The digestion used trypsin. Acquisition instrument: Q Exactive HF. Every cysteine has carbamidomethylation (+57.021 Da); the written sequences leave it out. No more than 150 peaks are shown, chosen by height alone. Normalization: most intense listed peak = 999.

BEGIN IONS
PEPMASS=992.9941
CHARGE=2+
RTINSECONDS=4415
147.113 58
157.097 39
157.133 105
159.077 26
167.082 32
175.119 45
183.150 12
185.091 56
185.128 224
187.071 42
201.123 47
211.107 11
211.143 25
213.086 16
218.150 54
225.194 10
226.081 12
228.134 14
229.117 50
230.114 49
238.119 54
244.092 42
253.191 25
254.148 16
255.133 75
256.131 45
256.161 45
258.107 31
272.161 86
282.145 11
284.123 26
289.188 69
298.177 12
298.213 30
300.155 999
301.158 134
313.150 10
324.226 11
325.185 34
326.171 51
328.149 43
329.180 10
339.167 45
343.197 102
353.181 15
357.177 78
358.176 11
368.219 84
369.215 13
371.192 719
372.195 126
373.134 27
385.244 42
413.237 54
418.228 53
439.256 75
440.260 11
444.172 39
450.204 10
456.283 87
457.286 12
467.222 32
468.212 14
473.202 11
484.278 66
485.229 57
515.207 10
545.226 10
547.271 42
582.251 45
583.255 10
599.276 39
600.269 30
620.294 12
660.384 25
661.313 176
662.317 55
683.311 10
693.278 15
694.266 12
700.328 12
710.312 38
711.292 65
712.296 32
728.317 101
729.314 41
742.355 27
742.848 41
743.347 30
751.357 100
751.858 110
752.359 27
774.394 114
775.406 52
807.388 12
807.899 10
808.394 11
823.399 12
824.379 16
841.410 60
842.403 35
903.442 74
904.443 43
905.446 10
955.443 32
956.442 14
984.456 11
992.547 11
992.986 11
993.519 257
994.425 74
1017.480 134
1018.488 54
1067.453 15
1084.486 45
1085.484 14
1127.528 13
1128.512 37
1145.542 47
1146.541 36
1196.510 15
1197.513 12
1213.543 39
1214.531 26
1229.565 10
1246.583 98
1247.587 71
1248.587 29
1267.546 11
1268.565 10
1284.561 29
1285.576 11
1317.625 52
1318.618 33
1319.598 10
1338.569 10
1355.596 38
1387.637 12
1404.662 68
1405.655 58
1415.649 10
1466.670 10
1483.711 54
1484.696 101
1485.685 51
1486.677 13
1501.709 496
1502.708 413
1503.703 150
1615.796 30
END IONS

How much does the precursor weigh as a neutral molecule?
Neutral mass: 1983.974 Da; formula: (m/z − 1.00728) × 2.

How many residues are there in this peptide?
Number of residues: 19.

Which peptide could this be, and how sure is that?
1) ADIALPSATQNEINEEAAK | 0.99

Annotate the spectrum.
147.113: y1 | 218.150: y2 | 289.188: y3 | 418.228: y4 | 547.271: y5 | 661.313: y6 | 774.394: y7 | 903.442: y8 | 1017.480: y9 | 1145.542: y10 | 1246.583: y11 | 1317.625: y12 | 1404.662: y13 | 1501.709: y14 | 751.357: y14²⁺ | 187.071: b2 | 300.155: b3 | 371.192: b4 | 484.278: b5 | 201.123: y2-NH3 | 1127.528: y10-H2O | 1128.512: y10-NH3 | 1229.565: y11-NH3 | 1387.637: y13-NH3 | 1483.711: y14-H2O | 1484.696: y14-NH3 | 742.355: y14-H2O²⁺ | 742.848: y14-NH3²⁺ | 282.145: b3-H2O | 353.181: b4-H2O | 159.077: a2 | 272.161: a3 | 343.197: a4 | 456.283: a5 | 992.986: precursor²⁺ | 157.097: int PS-CO | 157.133: int IA-CO | 167.082: int PS-H2O | 183.150: int LP-CO | 185.091: int PS | 185.128: int IA | 211.143: int LP | 226.081: int NE-H2O | 228.134: int IN | 229.117: int DI | 230.114: int TQ | 244.092: int NE | 298.177: int LPS | 298.213: int IAL | 339.167: int NEI-H2O | 357.177: int NEI | 369.215: int ALPS | 373.134: int NEE | 413.237: int DIAL | 444.172: int NEEA | 599.276: int PSATQN | 301.158: b3 M+1 | 358.176: int NEI M+1 | 372.195: b4 M+1 | 457.286: a5 M+1 | 662.317: y6 M+1 | 743.347: y14-NH3²⁺ M+1 | 751.858: y14²⁺ M+1 | 752.359: y14²⁺ M+2 | 904.443: y8 M+1 | 905.446: y8 M+2 | 1018.488: y9 M+1 | 1146.541: y10 M+1 | 1247.587: y11 M+1 | 1248.587: y11 M+2 | 1318.618: y12 M+1 | 1405.655: y13 M+1 | 1502.708: y14 M+1 | 1503.703: y14 M+2

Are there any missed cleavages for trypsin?
None present.

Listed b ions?
b2, b3, b4 and b5.

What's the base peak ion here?
The ion at m/z 300.155 is b3, corresponding to the first 3 residues (ADI), charge 1+.